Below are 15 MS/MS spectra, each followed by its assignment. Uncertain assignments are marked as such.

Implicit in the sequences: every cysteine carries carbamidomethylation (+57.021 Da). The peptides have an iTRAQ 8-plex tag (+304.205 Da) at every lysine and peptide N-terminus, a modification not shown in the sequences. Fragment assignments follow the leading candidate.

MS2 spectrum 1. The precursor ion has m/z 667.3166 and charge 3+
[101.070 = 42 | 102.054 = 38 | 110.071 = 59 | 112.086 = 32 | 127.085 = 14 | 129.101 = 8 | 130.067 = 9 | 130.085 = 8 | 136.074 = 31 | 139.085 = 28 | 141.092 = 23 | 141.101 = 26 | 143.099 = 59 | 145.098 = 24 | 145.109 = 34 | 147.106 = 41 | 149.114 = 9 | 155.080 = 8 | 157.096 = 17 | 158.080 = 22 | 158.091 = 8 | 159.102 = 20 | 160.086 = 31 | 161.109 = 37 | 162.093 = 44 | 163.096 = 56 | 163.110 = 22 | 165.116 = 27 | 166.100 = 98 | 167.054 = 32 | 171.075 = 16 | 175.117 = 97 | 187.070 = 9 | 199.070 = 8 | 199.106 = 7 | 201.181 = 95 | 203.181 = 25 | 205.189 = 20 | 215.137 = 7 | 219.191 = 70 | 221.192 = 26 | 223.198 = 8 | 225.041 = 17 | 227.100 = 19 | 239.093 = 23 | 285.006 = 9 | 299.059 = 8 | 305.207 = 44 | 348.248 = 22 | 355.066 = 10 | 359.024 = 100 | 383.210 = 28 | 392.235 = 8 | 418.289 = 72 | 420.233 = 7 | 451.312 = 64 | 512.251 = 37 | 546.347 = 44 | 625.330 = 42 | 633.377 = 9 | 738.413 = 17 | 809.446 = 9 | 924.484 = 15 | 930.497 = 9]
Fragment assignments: 175.117 [y1], 383.210 [y3], 512.251 [y4], 625.330 [y5], 738.413 [y6], 809.446 [y7], 924.484 [y8], 418.289 [b1], 546.347 [b2], 633.377 [b3], 158.091 [y1-NH3], 101.070 [imm. Q], 102.054 [imm. E], 110.071 [imm. H], 112.086 [imm. R-NH3], 305.207 [cleaved tag]
Potential peptides:
  LQSM[Oxidation]S[Phospho]EDALLEHAR | more likely than not, 75%
  LQS[Phospho]M[Oxidation]SEDALLEHAR | less likely, 20%
Localization is not certain.

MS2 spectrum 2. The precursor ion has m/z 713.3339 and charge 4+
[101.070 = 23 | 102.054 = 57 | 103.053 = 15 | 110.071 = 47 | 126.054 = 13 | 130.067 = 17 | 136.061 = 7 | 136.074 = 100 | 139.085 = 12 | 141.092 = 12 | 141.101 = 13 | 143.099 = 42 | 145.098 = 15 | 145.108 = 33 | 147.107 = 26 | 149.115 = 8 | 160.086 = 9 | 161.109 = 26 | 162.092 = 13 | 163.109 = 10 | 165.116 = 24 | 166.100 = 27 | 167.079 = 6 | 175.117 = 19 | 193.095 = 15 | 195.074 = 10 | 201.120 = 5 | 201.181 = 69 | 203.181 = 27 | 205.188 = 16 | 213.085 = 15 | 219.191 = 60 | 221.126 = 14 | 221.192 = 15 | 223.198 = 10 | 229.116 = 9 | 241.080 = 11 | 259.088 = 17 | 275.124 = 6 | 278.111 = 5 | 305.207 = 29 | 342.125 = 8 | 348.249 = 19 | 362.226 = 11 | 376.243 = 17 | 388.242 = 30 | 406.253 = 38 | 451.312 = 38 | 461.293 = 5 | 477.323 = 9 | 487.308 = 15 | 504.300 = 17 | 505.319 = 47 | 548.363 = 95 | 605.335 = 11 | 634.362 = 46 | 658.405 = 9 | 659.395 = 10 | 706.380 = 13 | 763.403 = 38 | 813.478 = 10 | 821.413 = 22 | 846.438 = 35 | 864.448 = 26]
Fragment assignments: 451.312 [y1], 548.363 [y2], 813.478 [y4], 406.253 [b1], 505.319 [b2], 634.362 [b3], 763.403 [b4], 864.448 [b5], 658.405 [y3-H2O], 659.395 [y3-NH3], 487.308 [b2-H2O], 846.438 [b5-H2O], 477.323 [a2], 101.070 [imm. Q], 102.054 [imm. E], 110.071 [imm. H], 136.074 [imm. Y], 305.207 [cleaved tag]
Potential peptides:
  TVEETFS[Phospho]GYNSGDEHHQPK | about even, 45%
  TVEETFSGYNS[Phospho]GDEHHQPK | less likely, 35%
  TVEETFSGY[Phospho]NSGDEHHQPK | less likely, 5%
Localization is not certain.

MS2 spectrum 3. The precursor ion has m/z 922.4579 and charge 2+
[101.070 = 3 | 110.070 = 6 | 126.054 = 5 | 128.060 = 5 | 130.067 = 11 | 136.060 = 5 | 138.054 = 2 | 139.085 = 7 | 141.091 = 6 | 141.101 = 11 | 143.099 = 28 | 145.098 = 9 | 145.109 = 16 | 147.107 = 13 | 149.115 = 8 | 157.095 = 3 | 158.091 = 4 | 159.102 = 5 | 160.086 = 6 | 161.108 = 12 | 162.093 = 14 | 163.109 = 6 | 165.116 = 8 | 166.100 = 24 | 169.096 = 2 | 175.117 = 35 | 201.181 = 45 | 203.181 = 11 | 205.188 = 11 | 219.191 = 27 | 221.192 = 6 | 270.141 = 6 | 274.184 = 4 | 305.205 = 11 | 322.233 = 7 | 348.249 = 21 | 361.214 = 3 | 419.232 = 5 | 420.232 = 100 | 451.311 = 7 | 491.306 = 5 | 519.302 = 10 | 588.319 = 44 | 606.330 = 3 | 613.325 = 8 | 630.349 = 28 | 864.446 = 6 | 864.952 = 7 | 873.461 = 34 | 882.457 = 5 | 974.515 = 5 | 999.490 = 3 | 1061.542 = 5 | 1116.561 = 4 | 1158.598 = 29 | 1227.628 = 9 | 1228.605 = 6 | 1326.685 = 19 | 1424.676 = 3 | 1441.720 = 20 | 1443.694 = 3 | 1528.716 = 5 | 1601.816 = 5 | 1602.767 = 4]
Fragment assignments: 175.117 [y1], 274.184 [y2], 361.214 [y3], 630.349 [y6], 974.515 [y10], 1061.542 [y11], 1158.598 [y12], 420.232 [b1], 519.302 [b2], 158.091 [y1-NH3], 613.325 [y6-NH3], 1227.628 [y13-H3PO4], 1326.685 [y14-H3PO4], 588.319 [b3-H3PO4], 1116.561 [b9-H3PO4], 491.306 [a2], 873.461 [prec-H3PO4 2+], 141.101 [int PA-CO], 169.096 [int PA], 270.141 [int PAT]
Potential peptides:
  DVS[Phospho]PSGSTVPATSVR | almost certain, 99%
Modified residues: phosphorylation on S3
Theoretical neutral mass: 1842.9031 Da
Mass error: -1.0 ppm
Cleavages seen: 9 of 14
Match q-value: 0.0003

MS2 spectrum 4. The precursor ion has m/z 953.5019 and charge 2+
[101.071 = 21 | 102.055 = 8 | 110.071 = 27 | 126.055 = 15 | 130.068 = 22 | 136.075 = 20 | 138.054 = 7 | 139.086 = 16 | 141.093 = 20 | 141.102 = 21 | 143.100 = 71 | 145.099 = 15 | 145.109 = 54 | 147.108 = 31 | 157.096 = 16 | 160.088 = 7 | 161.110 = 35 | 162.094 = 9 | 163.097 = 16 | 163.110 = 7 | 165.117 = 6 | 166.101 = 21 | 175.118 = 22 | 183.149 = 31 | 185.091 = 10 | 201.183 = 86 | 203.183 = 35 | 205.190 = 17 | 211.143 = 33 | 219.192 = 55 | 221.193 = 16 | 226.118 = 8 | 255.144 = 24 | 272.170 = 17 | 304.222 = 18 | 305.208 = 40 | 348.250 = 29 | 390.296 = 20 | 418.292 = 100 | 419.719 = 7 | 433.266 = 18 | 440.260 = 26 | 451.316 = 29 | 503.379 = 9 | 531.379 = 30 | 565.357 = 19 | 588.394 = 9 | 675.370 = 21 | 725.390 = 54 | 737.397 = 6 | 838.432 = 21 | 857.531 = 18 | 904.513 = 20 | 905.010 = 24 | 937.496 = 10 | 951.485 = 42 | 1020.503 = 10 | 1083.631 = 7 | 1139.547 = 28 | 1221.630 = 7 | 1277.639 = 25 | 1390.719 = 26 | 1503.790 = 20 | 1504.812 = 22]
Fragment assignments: 175.118 [y1], 272.170 [y2], 440.260 [y4], 725.390 [y7], 951.485 [y9], 418.292 [b1], 531.379 [b2], 588.394 [b3], 255.144 [y2-NH3], 1020.503 [y10-H3PO4], 1277.639 [y13-H3PO4], 1390.719 [y14-H3PO4], 857.531 [b6-H3PO4], 937.496 [b6-H2O], 1083.631 [b8-H3PO4], 390.296 [a1], 503.379 [a2], 904.513 [prec-H3PO4 2+], 102.055 [imm. E], 905.010 [prec-H3PO4 2+ 13C]
Potential peptides:
  LLGSIS[Phospho]PEPSTPAPR | more likely than not, 80%
  LLGS[Phospho]ISPEPSTPAPR | less likely, 20%
Localization is not certain.

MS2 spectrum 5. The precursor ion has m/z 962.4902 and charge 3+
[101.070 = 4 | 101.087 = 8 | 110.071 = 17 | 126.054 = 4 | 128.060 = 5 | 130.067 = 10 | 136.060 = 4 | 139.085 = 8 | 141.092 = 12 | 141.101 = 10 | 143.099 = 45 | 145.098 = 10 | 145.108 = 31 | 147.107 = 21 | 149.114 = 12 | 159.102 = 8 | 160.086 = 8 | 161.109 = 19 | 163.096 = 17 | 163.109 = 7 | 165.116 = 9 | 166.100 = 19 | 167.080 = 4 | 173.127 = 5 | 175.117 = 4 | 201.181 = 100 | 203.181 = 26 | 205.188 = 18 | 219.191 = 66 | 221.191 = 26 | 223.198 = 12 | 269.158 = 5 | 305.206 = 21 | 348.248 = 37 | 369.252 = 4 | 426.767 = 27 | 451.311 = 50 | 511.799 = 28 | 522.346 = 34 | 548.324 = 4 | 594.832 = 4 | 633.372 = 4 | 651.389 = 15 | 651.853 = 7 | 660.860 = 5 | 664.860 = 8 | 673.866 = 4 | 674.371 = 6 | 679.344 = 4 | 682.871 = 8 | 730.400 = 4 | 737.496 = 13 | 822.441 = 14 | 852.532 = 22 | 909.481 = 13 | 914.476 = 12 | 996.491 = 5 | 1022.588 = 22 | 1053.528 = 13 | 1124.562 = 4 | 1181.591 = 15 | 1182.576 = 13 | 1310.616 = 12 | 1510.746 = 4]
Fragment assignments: 451.311 [y1], 522.346 [y2], 651.389 [y3], 822.441 [y5], 909.481 [y6], 1053.528 [y8], 1124.562 [y9], 1181.591 [y10], 1310.616 [y11], 1510.746 [y13], 737.496 [b1], 369.252 [b1 2+], 852.532 [b2], 426.767 [b2 2+], 633.372 [y3-H2O], 1022.588 [b4-H3PO4], 511.799 [b4-H3PO4 2+], 679.344 [b7-H2O 2+], 682.871 [b8-H3PO4 2+], 305.206 [cleaved tag]
Potential peptides:
  KDTS[Phospho]PSASIEGAGSSGNEAK | more likely than not, 80%
  KDT[Phospho]SPSASIEGAGSSGNEAK | less likely, 10%
Localization is not certain.

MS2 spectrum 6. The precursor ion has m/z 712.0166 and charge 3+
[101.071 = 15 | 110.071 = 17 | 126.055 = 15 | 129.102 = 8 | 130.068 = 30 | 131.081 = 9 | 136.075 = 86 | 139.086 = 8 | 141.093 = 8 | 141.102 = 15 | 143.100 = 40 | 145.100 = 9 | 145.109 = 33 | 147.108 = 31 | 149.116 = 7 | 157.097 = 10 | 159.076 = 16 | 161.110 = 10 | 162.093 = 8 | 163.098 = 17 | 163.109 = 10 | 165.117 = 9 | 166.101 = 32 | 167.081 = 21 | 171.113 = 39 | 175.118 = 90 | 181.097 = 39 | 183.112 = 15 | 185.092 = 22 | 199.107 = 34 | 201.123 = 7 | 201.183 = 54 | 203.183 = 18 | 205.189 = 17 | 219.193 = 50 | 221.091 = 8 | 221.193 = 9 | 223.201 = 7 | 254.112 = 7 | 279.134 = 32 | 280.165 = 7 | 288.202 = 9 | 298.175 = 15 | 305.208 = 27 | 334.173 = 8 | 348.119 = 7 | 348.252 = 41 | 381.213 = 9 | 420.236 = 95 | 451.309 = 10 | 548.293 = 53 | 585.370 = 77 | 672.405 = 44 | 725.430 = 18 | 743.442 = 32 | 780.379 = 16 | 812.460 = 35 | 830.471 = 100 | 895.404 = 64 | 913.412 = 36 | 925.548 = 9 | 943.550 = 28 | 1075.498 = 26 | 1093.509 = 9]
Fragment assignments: 175.118 [y1], 288.202 [y2], 585.370 [y5], 672.405 [y6], 743.442 [y7], 830.471 [y8], 943.550 [y9], 420.236 [b1], 548.293 [b2], 913.412 [b5], 725.430 [y7-H2O], 812.460 [y8-H2O], 925.548 [y9-H2O], 780.379 [b4-H2O], 895.404 [b5-H2O], 1093.509 [b7-H3PO4], 131.081 [int SA-CO], 157.097 [int SP-CO], 159.076 [int SA], 167.081 [int SP-H2O], 183.112 [int IS-H2O], 185.092 [int SP], 201.123 [int IS], 280.165 [int PSI-H2O], 298.175 [int PSI], 101.071 [imm. Q], 136.075 [imm. Y]
Potential peptides:
  DQYSDPT[Phospho]ISASPSILR | more likely than not, 70%
  DQYS[Phospho]DPTISASPSILR | less likely, 25%
Localization is not certain.

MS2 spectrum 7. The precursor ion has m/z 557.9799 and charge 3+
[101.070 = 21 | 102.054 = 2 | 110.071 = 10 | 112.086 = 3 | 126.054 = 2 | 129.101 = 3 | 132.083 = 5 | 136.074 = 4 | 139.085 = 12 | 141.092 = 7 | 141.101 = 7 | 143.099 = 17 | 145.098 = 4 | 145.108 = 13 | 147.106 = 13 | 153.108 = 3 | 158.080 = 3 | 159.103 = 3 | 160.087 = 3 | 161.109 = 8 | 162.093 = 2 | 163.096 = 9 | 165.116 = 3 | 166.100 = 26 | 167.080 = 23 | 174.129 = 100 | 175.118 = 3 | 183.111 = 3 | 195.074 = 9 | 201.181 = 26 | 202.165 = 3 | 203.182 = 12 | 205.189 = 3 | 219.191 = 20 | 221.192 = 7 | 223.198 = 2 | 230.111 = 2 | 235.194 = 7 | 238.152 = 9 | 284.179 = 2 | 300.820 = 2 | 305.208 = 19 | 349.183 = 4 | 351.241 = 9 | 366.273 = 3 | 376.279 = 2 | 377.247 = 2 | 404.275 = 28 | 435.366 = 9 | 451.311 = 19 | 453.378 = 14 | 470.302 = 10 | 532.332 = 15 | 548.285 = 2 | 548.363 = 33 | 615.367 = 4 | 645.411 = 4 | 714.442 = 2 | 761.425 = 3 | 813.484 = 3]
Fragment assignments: 451.311 [y1], 548.363 [y2], 645.411 [y3], 404.275 [b1], 532.332 [b2], 615.367 [b3-H2O], 376.279 [a1], 101.070 [imm. Q], 305.208 [cleaved tag]
Potential peptides:
  VQTQVS[Phospho]PPK | highly likely, 95%
Modified residues: phosphorylation on S6
Theoretical neutral mass: 1670.9218 Da
Mass error: -2.3 ppm
Cleavages seen: 5 of 8

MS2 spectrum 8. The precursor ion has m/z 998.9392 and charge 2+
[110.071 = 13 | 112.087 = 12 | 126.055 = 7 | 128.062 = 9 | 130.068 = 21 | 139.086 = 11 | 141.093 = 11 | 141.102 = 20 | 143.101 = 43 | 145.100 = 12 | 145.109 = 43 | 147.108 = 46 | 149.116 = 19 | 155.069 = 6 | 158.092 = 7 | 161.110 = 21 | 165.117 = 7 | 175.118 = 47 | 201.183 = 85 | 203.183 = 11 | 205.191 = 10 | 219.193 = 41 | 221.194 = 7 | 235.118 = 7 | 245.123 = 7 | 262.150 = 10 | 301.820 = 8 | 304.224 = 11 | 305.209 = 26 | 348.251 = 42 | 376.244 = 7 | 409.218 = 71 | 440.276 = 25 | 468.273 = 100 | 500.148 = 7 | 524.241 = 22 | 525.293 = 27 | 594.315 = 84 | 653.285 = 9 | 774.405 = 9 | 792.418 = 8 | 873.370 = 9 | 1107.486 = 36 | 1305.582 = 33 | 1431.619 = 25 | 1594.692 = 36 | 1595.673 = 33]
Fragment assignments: 175.118 [y1], 262.150 [y2], 409.218 [y3], 524.241 [y4], 653.285 [y5], 873.370 [y7], 1107.486 [y9], 1305.582 [y11], 468.273 [b1], 525.293 [b2], 158.092 [y1-NH3], 245.123 [y2-NH3], 1431.619 [y13-H3PO4], 594.315 [b3-H3PO4], 792.418 [b5-H3PO4], 440.276 [a1], 235.118 [int PH], 110.071 [imm. H], 112.087 [imm. R-NH3], 305.209 [cleaved tag]
Potential peptides:
  YGS[Phospho]PTPHGYEDFSR | almost certain, 98%
Modified residues: phosphorylation on S3
Theoretical neutral mass: 1995.8671 Da
Mass error: -1.6 ppm
Cleavages seen: 10 of 13
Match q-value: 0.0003

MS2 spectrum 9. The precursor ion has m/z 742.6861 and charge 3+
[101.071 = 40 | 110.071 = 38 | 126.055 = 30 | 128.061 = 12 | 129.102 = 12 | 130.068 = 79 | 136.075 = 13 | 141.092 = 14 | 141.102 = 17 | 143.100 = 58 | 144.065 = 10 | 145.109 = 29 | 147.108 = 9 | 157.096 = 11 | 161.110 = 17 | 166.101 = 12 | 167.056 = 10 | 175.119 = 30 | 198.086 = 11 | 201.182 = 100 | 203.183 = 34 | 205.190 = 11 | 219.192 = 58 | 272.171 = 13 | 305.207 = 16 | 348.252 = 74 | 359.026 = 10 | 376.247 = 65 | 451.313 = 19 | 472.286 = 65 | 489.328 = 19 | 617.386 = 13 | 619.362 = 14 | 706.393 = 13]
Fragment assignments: 175.119 [y1], 472.286 [y4], 619.362 [y5], 706.393 [y6], 376.247 [b1], 489.328 [b2], 617.386 [b3], 348.252 [a1], 101.071 [imm. Q]
Potential peptides:
  AIQES[Phospho]SM[Oxidation]GSTQSFPVTR | about even, 40%
  AIQESS[Phospho]M[Oxidation]GSTQSFPVTR | less likely, 20%
  AIQESSM[Oxidation]GS[Phospho]TQSFPVTR | less likely, 15%
  AIQESSM[Oxidation]GST[Phospho]QSFPVTR | less likely, 10%
  none of these | less likely, 15%
Localization is not certain.

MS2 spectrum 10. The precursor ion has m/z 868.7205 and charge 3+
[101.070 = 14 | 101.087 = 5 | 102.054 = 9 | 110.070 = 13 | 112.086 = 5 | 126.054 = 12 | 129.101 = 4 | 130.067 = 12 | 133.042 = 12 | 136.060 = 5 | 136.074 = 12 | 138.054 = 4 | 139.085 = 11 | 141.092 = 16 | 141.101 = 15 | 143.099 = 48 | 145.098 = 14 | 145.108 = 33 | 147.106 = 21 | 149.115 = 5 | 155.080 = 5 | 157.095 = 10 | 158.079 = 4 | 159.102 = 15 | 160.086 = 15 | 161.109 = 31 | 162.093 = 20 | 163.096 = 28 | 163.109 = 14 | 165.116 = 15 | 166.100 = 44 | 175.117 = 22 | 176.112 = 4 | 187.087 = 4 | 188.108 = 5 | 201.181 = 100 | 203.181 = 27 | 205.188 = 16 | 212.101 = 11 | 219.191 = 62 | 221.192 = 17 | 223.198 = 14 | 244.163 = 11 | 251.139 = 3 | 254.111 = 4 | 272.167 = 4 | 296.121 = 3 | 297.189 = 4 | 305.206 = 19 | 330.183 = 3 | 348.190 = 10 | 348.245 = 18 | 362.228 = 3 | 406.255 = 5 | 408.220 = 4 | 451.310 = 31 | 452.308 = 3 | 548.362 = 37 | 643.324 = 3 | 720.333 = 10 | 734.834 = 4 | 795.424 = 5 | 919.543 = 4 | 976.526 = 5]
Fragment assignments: 451.310 [y1], 548.362 [y2], 795.424 [y4], 406.255 [b1], 976.526 [b6], 102.054 [imm. E], 112.086 [imm. R-NH3], 133.042 [imm. C(cam)], 305.206 [cleaved tag]
Potential peptides:
  TGLREDCFS[Phospho]DEDSCPK | highly likely, 85%
  none of these | less likely, 15%
Modified residues: phosphorylation on S9
Theoretical neutral mass: 2603.1494 Da
Mass error: -3.7 ppm
Cleavages seen: 5 of 15
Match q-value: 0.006

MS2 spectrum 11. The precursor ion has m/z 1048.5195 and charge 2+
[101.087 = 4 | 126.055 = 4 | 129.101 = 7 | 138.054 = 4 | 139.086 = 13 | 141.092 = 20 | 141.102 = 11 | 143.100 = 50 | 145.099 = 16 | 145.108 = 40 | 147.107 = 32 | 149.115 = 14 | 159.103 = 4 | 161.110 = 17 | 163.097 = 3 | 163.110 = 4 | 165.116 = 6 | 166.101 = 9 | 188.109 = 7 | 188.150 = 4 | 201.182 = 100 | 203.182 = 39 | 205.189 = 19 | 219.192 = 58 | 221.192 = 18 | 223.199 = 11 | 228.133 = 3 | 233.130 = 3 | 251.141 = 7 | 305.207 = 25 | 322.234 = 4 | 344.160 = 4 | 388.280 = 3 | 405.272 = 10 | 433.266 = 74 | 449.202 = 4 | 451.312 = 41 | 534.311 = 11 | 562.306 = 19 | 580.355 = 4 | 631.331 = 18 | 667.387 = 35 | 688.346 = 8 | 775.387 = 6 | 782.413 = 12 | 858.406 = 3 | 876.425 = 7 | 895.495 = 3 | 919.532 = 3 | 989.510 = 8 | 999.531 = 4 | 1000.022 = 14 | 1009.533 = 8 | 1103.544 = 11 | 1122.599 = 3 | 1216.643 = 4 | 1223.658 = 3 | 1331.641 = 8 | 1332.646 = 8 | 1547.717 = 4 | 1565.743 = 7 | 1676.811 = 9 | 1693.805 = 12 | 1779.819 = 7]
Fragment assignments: 451.312 [y1], 580.355 [y2], 667.387 [y3], 782.413 [y4], 895.495 [y5], 1009.533 [y6], 1122.599 [y7], 1223.658 [y8], 433.266 [b1], 562.306 [b2], 631.331 [b3-H3PO4], 688.346 [b4-H3PO4], 775.387 [b5-H3PO4], 876.425 [b6-H3PO4], 989.510 [b7-H3PO4], 1103.544 [b8-H3PO4], 1216.643 [b9-H3PO4], 1331.641 [b10-H3PO4], 1547.717 [b12-H3PO4], 405.272 [a1], 534.311 [a2], 999.531 [prec-H3PO4 2+], 305.207 [cleaved tag], 1332.646 [b10-H3PO4 13C]
Potential peptides:
  QES[Phospho]GSTLNIDSEK | highly likely, 90%
  QESGS[Phospho]TLNIDSEK | less likely, 10%
Localization is not certain.
Modified residues: phosphorylation on S3
Theoretical neutral mass: 2095.0296 Da
Mass error: -2.4 ppm
Cleavages seen: 10 of 12
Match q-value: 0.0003

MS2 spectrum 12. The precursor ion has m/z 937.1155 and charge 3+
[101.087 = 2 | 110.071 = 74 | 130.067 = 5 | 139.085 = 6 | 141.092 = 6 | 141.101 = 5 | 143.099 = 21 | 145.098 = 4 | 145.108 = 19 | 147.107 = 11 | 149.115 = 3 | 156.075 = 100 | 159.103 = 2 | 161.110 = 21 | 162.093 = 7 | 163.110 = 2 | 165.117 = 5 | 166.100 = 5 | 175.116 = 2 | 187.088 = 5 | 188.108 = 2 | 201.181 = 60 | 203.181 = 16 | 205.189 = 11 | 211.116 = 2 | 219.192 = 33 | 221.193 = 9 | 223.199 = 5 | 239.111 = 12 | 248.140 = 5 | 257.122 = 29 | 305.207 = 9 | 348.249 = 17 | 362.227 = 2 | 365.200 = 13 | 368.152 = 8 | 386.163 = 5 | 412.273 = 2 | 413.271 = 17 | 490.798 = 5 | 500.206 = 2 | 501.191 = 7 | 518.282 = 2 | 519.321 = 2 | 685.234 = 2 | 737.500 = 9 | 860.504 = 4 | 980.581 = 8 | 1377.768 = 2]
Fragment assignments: 156.075 [y1], 257.122 [y2], 386.163 [y3], 500.206 [y4], 737.500 [b1], 980.581 [b4], 490.798 [b4 2+], 239.111 [y2-H2O], 368.152 [y3-H2O], 110.071 [imm. H], 305.207 [cleaved tag]
Potential peptides:
  KAGDAANKDEDS[Phospho]DNETH | highly likely, 90%
Modified residues: phosphorylation on S12
Theoretical neutral mass: 2808.3331 Da
Mass error: -3.0 ppm
Cleavages seen: 6 of 16
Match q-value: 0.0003

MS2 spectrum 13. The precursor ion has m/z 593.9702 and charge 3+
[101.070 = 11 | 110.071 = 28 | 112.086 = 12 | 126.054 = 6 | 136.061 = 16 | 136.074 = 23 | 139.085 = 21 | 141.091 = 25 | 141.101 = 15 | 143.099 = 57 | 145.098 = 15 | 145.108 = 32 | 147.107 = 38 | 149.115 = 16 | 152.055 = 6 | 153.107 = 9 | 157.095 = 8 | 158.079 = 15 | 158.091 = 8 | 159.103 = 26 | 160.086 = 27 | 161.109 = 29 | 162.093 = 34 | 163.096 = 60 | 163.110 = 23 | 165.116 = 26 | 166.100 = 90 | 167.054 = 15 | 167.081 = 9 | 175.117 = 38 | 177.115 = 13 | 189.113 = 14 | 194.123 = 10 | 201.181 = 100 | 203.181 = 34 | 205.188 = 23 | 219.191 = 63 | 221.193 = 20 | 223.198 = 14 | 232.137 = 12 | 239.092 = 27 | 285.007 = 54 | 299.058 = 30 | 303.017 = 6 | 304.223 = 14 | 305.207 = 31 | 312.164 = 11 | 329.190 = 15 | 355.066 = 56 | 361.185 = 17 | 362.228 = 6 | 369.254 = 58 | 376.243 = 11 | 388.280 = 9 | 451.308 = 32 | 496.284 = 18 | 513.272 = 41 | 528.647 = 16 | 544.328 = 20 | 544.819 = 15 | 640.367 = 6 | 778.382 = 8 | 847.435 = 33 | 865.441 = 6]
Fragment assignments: 175.117 [y1], 232.137 [y2], 329.190 [y3], 513.272 [y5], 369.254 [b1 2+], 158.091 [y1-NH3], 312.164 [y3-NH3], 112.086 [imm. R-NH3], 305.207 [cleaved tag]
Potential peptides:
  KPS[Phospho]VS[Phospho]PSPGR | highly likely, 90%
Modified residues: phosphorylation on S3 and phosphorylation on S5
Theoretical neutral mass: 1778.8943 Da
Mass error: -3.1 ppm
Cleavages seen: 5 of 9
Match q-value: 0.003

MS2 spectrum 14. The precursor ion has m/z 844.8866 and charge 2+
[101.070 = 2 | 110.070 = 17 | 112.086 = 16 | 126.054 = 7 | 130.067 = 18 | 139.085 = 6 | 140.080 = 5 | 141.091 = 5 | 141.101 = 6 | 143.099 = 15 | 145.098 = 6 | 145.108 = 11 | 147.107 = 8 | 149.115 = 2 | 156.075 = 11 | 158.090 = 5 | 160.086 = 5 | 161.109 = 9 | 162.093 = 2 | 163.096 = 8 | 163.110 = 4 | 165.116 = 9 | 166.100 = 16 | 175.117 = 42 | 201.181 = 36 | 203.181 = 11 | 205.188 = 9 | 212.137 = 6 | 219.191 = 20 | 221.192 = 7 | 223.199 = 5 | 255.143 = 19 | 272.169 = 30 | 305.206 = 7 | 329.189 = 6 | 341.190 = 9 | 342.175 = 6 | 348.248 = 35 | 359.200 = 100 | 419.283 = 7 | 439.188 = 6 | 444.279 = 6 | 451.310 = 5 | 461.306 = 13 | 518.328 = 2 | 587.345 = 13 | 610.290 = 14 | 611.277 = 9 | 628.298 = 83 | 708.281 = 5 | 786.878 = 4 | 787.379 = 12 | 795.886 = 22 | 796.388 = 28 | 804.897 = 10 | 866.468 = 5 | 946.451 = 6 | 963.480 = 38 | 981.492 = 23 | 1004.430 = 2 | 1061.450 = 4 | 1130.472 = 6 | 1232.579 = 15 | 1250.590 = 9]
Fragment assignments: 175.117 [y1], 272.169 [y2], 359.200 [y3], 628.298 [y6], 1004.430 [y10], 461.306 [b1], 518.328 [b2], 1061.450 [b7], 158.090 [y1-NH3], 255.143 [y2-NH3], 341.190 [y3-H2O], 342.175 [y3-NH3], 610.290 [y6-H2O], 611.277 [y6-NH3], 1130.472 [y12-H3PO4], 587.345 [b3-H3PO4], 963.480 [b7-H3PO4], 1232.579 [b10-H3PO4], 795.886 [prec-H3PO4 2+], 112.086 [imm. R-NH3], 796.388 [prec-H3PO4 2+ 13C]
Potential peptides:
  RGS[Phospho]FGGDGPDSPR | almost certain, 99%
Modified residues: phosphorylation on S3
Theoretical neutral mass: 1687.7622 Da
Mass error: -2.1 ppm
Cleavages seen: 7 of 12
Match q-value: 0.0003

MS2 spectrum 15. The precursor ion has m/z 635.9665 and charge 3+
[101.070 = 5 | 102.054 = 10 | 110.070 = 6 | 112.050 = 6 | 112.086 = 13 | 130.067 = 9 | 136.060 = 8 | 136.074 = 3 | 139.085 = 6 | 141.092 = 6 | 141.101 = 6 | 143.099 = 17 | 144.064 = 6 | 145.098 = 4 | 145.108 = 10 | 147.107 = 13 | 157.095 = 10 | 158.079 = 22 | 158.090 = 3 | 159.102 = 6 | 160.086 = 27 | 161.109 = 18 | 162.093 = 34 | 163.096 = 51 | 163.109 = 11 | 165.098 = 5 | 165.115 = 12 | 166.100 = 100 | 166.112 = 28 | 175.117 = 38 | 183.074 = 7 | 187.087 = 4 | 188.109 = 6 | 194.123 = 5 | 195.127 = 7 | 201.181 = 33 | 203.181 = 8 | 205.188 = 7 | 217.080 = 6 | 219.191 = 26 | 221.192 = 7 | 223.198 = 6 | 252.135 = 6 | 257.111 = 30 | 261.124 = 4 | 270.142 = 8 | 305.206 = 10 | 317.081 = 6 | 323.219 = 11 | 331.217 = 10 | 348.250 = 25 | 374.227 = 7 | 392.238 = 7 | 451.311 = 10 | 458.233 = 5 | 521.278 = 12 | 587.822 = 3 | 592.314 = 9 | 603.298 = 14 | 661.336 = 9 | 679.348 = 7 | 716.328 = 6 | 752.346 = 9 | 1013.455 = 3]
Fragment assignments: 175.117 [y1], 331.217 [y2], 166.112 [y2 2+], 252.135 [y4 2+], 392.238 [b1], 521.278 [b2], 592.314 [b3], 679.348 [b4], 158.090 [y1-NH3], 716.328 [y6-NH3], 458.233 [y8-H3PO4 2+], 661.336 [b4-H2O], 603.298 [prec-H3PO4 3+], 102.054 [imm. E], 112.086 [imm. R-NH3]
Potential peptides:
  SEASVDS[Phospho]ITEGDRR | highly likely, 90%
  SEASVDSIT[Phospho]EGDRR | less likely, 5%
Localization is not certain.
Modified residues: phosphorylation on S7
Theoretical neutral mass: 1904.8784 Da
Mass error: -0.4 ppm
Cleavages seen: 7 of 13
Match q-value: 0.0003

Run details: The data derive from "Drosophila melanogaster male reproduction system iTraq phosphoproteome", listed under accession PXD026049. The sample derives from Drosophila melanogaster. The study asks how Wolbachia (wMel) infection changes the phosphoproteome of the male reproductive system of Drosophila melanogaster, in relation to spermatogenesis. Male reproductive systems from Wolbachia-infected flies and uninfected (Wolbachia-free) flies were compared in three biological replicates each using iTRAQ labelling and phosphopeptide enrichment. Sample details: material: male reproductive system (testis, accessory gland, ejaculatory duct, ejaculatory bulb); extract: TiO2 phosphopeptide enrichment; mixed conditions: Wolbachia wMel-infected and uninfected males, 3 replicates each. Enzyme: trypsin. Spectra were acquired by HCD fragmentation; the instrument was Q Exactive HF.